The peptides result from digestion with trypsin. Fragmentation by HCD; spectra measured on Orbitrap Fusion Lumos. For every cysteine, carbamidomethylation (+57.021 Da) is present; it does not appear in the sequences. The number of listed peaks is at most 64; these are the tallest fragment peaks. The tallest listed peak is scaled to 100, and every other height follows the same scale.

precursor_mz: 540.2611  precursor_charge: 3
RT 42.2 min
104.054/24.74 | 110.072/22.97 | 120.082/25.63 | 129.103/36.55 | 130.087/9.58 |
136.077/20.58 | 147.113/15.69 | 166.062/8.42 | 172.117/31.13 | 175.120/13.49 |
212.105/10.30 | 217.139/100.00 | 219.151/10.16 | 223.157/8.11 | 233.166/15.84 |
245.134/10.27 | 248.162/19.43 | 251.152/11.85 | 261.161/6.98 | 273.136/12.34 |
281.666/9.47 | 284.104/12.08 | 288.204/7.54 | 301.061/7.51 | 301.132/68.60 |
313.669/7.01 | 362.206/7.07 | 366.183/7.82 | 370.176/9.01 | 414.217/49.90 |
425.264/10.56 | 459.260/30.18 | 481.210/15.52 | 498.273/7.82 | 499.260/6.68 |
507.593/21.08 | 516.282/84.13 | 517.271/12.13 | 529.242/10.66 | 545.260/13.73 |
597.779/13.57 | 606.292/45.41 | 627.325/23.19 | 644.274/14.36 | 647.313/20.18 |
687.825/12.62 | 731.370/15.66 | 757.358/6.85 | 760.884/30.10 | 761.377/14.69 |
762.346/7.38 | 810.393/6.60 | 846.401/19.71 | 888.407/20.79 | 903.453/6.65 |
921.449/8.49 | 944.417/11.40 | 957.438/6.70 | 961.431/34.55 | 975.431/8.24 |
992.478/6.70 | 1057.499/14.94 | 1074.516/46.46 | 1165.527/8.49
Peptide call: MIYHIDDSQGPNTK, probability 99%
Precursor error: +9.7 ppm
Share of listed intensity explained: 70%
Neutral mass: 1617.761 Da
Identified fragments: 104.054 is immonium M | 110.072 is immonium H | 129.103 is y1-H2O | 130.087 is y1-NH3 | 136.077 is immonium Y | 147.113 is y1 | 212.105 is PN internal | 217.139 is a2 | 223.157 is HI-CO internal | 245.134 is b2 | 248.162 is y2 | 251.152 is HI internal | 273.136 is b4^2 | 301.132 is YH internal | 313.669 is y6-H2O^2 | 362.206 is y3 | 366.183 is HID internal | 370.176 is SQGP internal | 414.217 is IYH internal | 459.260 is y4 | 481.210 is HIDD internal | 498.273 is y5-H2O | 499.260 is y5-NH3 | 516.282 is y5 | 529.242 is y10-NH3^2 | 545.260 is b4 | 597.779 is y11-NH3^2 | 606.292 is y11^2 | 687.825 is y12^2 | 731.370 is y7 | 846.401 is y8 | 888.407 is b7 | 961.431 is y9 | 975.431 is b8 | 1057.499 is y10-NH3 | 1074.516 is y10